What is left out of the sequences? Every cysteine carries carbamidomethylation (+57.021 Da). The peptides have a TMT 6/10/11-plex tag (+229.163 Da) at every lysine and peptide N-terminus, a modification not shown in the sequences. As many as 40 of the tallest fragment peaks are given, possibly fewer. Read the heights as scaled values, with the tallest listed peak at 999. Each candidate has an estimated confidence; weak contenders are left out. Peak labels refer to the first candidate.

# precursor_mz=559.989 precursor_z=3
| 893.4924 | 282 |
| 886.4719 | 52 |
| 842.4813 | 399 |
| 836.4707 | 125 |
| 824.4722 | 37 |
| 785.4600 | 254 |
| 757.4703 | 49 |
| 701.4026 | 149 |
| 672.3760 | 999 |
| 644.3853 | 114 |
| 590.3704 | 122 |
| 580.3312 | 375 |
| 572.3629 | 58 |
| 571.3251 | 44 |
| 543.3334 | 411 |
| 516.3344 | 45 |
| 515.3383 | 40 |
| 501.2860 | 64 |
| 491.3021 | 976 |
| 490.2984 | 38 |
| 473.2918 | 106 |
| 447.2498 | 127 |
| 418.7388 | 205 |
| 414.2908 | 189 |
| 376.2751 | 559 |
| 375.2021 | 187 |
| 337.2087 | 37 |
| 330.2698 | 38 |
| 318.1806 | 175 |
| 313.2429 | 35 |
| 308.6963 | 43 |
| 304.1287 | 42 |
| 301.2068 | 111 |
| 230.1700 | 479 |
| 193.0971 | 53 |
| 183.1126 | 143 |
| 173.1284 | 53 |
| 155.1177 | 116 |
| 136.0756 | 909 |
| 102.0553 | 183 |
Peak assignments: {"102.06": "immonium E", "136.08": "immonium Y", "155.12": "internal-T[Dehydrated]V-CO", "183.11": "internal-T[Dehydrated]V", "230.17": "intact tag", "301.21": "b1", "304.13": "internal-GYT[Dehydrated]", "337.21": "y4^2+", "376.28": "y1", "414.29": "b2", "418.74": "y5^2+", "447.25": "y6^2+", "473.29": "y2-H2O", "491.30": "y2", "515.34": "a3", "543.33": "b3", "572.36": "y3-H2O", "590.37": "y3", "644.39": "a4", "672.38": "b4", "757.47": "a5", "785.46": "b5", "824.47": "b6-H2O", "836.47": "y5", "842.48": "b6", "893.49": "y6"}
Best candidate: ALEELGYT[Dehydrated]VDK
P(correct): 0.90
Competing matches: none close
Molecular formula: C71[13C]8H126N14[15N]2O23
Matched intensity: 84%
Source protein: Glycine betaine/L-proline ABC transporter substrate-binding protein ProX (proX, A0A6P1ZF96)
Location: 54-64
Species: Oceanidesulfovibrio marinus

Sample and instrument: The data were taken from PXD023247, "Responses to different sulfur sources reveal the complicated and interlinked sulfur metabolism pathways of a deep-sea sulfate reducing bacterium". Sample organism: Oceanidesulfovibrio marinus. Digestion was done with trypsin. Run on Q Exactive Plus, fragmented with HCD.